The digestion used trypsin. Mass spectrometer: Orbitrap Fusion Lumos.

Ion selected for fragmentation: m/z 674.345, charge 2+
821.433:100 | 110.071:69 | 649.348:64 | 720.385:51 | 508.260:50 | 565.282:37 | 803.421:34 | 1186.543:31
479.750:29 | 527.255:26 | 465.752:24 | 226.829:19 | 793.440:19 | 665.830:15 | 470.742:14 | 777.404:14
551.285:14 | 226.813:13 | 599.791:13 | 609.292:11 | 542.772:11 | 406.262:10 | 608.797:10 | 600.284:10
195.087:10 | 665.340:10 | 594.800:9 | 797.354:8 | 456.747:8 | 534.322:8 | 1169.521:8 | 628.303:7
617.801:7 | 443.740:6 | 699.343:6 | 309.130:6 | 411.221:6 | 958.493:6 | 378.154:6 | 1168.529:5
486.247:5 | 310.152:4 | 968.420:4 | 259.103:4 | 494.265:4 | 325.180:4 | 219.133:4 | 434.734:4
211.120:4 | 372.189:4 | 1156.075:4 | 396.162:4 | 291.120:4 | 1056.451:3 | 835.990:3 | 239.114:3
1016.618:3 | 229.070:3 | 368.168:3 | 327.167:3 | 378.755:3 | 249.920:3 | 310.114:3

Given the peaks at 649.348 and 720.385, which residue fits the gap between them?
The spacing comes out at 71.037. That corresponds to alanine (A), residue mass 71.037.

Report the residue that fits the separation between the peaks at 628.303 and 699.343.
The match is alanine (A): gap 71.040, residue mass 71.037.

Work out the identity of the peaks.
y2 +SL 219.133, y5 +HGN 527.255, y6 +T 628.303, y7 +A 699.343, b1 +[+304.2071]-T 406.262, b2 +Q 534.322, b3 +D 649.348, b4 +A 720.385, b5 +T 821.433, b6 +H 958.493, b6++ 479.750, b7++ +G 508.260, b8++ +N 565.282, b9++ +S 608.797, y4-H2O 372.189, b5-H2O 803.421, b6-H2O++ 470.742, b9-H2O++ 599.791, b9-NH3++ 600.284, a5 793.440, parent-H2O++ 665.340, parent-NH3++ 665.830, internal-HG 195.087, internal-TH-CO 211.120, internal-TH 239.114, internal-GNS 259.103, internal-HGN 309.130, internal-ATH 310.152, internal-HGNS 396.162, H immonium 110.071

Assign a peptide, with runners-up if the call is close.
{"[+304.2071]-TQDATHGNSL": "99%"}

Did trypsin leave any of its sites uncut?
None present.